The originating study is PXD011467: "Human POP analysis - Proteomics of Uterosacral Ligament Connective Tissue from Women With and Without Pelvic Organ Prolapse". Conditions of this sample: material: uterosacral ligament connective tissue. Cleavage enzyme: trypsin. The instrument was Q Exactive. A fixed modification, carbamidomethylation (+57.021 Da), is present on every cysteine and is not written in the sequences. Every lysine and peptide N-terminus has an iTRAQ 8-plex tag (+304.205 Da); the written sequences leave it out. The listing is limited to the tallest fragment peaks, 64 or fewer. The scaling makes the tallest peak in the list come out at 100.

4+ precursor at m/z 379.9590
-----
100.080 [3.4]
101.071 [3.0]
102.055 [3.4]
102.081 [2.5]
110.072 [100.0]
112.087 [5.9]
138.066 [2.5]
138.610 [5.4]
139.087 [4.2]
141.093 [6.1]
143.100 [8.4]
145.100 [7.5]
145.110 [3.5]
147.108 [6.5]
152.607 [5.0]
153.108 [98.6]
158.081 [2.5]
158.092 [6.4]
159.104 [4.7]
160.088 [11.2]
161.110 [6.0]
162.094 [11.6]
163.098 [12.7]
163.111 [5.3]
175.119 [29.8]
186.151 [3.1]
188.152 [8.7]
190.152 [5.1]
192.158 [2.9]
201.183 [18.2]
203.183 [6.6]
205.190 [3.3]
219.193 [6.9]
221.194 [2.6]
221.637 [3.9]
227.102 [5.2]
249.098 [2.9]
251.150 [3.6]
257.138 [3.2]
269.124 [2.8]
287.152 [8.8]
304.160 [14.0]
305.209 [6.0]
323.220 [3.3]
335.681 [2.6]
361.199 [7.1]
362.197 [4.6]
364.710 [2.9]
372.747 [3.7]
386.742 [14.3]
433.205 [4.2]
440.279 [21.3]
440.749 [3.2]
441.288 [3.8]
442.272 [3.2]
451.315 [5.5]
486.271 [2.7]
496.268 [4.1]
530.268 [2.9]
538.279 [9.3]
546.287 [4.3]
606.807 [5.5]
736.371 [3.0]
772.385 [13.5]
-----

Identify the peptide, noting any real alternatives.
HFRPELEER (confidence 0.99)

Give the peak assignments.
y1 175.119, y2 304.160, y3 433.205, y4 546.287, y6 772.385, y8^2+ 538.279, b1 442.272, b1^2+ 221.637, b5^2+ 486.271, y1-NH3 158.092, b3-NH3^2+ 364.710, FRPE internal 530.268, Imm-E 102.055, Imm-H 110.072, Imm-R-NH3 112.087